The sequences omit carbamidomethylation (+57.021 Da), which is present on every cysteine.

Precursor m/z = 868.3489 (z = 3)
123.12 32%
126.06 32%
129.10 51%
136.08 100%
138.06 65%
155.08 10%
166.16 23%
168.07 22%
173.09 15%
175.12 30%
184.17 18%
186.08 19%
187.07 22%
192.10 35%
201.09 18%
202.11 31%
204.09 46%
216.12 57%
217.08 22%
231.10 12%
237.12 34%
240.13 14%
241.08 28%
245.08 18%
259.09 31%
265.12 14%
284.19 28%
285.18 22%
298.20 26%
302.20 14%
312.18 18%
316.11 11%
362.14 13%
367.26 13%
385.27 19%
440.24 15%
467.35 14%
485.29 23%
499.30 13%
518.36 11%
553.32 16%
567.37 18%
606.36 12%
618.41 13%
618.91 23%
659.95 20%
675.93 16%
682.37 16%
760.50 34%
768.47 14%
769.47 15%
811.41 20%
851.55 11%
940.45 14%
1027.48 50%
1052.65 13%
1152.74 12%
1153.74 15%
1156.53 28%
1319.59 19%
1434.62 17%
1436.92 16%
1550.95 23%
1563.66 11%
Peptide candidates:
1. YTDQ[+0.9840]SGEEEEDYESEEQ[+0.9840]LQHR 0.75
2. YTDQSGEEEEDYESEEQ[+0.9840]LQHR selected as M+1 0.20
A deamidated peptide is hard to tell from a heavier isotope of the unmodified one.
Source protein: Ubiquinone biosynthesis protein COQ9, mitochondrial (Coq9, Q8K1Z0)
Protein's organism: Mus musculus
Measured neutral mass: 2602.025 Da
Peak annotations (top candidate): {"175.12": "y1", "312.18": "y2", "440.24": "y3", "553.32": "y4", "682.37": "y5", "811.41": "y6", "940.45": "y7", "1027.48": "y8", "1156.53": "y9", "1319.59": "y10", "1434.62": "y11", "1563.66": "y12", "265.12": "b2", "362.14": "b3-H2O", "237.12": "a2", "316.11": "GEE internal", "136.08": "imm. Y"}

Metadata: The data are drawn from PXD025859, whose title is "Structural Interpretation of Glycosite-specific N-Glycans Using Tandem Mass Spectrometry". Sample conditions: organism: Mus musculus; material: brain; treatment: sialidase. The proteins underwent trypsin digestion. Fragmentation was carried out by HCD, with Orbitrap Fusion Lumos as the instrument.